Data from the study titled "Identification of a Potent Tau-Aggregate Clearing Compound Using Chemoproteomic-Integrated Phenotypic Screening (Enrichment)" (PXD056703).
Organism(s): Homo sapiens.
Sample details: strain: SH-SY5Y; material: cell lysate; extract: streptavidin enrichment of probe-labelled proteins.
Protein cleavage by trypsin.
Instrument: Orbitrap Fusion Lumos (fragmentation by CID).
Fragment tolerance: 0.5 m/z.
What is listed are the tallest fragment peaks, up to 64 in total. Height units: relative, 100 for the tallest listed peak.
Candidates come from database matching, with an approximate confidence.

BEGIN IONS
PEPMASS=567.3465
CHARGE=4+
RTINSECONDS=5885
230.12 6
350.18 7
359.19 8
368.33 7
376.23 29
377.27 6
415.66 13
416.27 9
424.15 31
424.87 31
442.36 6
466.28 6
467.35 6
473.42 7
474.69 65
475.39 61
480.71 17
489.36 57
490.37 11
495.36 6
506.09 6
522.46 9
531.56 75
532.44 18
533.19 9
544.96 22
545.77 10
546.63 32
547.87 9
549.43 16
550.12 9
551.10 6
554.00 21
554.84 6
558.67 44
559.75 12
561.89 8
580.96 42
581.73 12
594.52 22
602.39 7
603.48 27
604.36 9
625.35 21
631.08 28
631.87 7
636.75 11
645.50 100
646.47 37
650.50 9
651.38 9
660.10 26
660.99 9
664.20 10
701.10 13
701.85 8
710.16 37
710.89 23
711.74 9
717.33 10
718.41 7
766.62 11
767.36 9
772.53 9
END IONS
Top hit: EFTK[TMT6plex]LEEVLTNK[TMT6plex]K[TMT6plex] (confidence 0.99)
Modified residues: a TMT 6/10/11-plex tag on K4, a TMT 6/10/11-plex tag on K12 and a TMT 6/10/11-plex tag on K13
Chemical formula: C95[13C]12H179N20[15N]3O29
Theoretical neutral mass: 2265.3553 Da
Cleavages seen: 8 of 12
Protein's organism: Homo sapiens
Measured neutral mass: 2265.357 Da
Order not shown by the fragments: E1-K4, T10-N11
Annotation: [(376.23, "y_1 +K[TMT6plex]"), (531.56, "y_5 2+"), (580.96, "y_6 2+ +V"), (645.50, "y_7 2+ +E"), (710.16, "y_8 2+ +E"), (766.62, "y_9 2+ +L"), (368.33, "b_4 2+"), (489.36, "b_6 2+ +LE"), (554.00, "b_7 2+ +E"), (603.48, "b_8 2+ +V"), (660.10, "b_9 2+ +L"), (767.36, "b_11 2+ +TN"), (717.33, "b_4-H2O"), (350.18, "a_3"), (377.27, "y_1 M+1")]